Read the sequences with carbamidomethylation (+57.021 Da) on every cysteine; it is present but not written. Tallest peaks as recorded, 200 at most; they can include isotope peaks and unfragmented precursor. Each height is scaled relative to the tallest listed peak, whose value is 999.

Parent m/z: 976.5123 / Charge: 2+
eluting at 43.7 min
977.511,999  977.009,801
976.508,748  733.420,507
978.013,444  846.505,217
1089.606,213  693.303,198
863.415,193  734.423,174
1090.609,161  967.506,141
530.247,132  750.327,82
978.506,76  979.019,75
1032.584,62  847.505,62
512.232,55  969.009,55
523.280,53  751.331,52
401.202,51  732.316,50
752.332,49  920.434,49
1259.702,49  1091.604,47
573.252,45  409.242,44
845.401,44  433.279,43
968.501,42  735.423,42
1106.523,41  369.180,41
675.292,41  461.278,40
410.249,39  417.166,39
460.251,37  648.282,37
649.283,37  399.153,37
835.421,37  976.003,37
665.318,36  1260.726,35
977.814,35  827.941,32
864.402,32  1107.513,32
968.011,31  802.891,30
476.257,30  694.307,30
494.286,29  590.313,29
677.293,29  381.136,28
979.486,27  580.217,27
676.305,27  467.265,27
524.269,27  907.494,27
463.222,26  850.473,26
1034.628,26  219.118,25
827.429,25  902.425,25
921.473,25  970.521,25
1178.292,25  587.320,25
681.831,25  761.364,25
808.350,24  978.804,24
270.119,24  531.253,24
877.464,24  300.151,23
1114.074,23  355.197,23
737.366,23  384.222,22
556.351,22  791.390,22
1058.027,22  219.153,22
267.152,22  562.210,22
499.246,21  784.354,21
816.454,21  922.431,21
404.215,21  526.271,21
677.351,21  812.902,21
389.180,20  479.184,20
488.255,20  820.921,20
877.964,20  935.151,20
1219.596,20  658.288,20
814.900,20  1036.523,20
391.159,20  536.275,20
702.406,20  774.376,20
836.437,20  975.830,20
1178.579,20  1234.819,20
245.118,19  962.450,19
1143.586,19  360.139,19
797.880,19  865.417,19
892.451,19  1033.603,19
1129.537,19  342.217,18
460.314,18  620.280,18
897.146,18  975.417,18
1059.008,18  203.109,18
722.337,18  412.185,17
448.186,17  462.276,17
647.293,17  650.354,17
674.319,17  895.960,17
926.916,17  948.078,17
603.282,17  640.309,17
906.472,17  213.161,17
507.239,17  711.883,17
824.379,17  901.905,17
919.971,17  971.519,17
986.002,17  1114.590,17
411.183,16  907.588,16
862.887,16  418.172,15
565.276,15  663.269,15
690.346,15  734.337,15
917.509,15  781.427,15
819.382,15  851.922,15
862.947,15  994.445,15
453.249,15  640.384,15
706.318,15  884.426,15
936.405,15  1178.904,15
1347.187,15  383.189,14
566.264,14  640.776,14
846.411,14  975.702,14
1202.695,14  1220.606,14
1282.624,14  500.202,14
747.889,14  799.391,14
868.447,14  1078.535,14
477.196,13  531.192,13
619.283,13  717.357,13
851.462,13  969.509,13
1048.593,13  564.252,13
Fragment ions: 977.511 p²⁺+2i, 977.009 p²⁺+i, 976.508 p²⁺, 733.420 y7, 978.013 p²⁺+3i, 846.505 y8, 1089.606 y10, 693.303 b6, 863.415 b8, 734.423 y7+i, 1090.609 y10+i, 967.506 p-H2O²⁺, 530.247 b5, 750.327 b7, 1032.584 y9, 847.505 y8+i, 512.232 b5-H2O, 523.280 y5, 751.331 b7+i, 401.202 b4, 732.316 b7-H2O, 752.332 b7+2i, 920.434 b9, 1259.702 y12, 1091.604 y10+2i, 409.242 y3, 845.401 b8-H2O, 735.423 y7+2i, 1106.523 b10, 675.292 b6-H2O, 835.421 a8, 968.011 p-H2O²⁺+i, 694.307 b6+i, 902.425 b9-H2O, 587.320 int(PLGGYV), 531.253 b5+i, 300.151 b3, 1219.596 b11, 360.139 int(ETE), 722.337 a7, 711.883 y13²⁺, 919.971 y17²⁺, 383.189 b4-H2O, 846.411 b8-H2O+i, 1202.695 y11, 1220.606 b11+i
Match: IGETEYGIGWLPLGGYVK
Chance of being right: 0.99
Modifications: none
Molecular formula: C93H138N20O26
Calculated monoisotopic mass: 1951.0091 Da
Precursor neutral mass: 1951.010 Da
Order taken from the database: G2-E3, P12-L13, Y16-K18

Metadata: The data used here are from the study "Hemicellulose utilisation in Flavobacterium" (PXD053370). Source organism: Flavobacterium sp. F52. The sample: strain: DSM2064 (UW101); material: whole cells; medium: minimal A medium with glucose. For digestion, trypsin was used. MS used: Orbitrap Fusion.